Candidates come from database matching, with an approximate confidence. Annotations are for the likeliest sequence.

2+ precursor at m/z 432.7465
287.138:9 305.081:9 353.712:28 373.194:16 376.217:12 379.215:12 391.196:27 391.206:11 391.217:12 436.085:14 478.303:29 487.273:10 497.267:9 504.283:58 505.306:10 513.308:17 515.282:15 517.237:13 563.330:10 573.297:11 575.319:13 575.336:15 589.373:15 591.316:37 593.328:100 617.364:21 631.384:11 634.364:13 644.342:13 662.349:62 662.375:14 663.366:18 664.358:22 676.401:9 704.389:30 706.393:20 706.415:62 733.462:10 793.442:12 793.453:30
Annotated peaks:
mz,ion
353.712,y6++
379.215,b7-H2O++
391.196,int(DKF)
478.303,y4
497.267,b5-H2O
504.283,int(LDKF)
515.282,b5
575.319,y5-H2O
593.328,y5
644.342,b6-H2O
662.349,b6
706.415,y6
793.442,y7
Peptide candidates:
1. ASLDKFLA, probability 50%
2. ASLDKFIA, probability 50%
Observed mass: 863.478 Da

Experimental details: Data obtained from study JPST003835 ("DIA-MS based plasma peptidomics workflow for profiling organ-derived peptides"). The material is from Mus musculus. Sample conditions: material: liver; extract: endogenous peptide extract. Measurement was carried out with no protease digestion. The instrument in this experiment was timsTOF HT.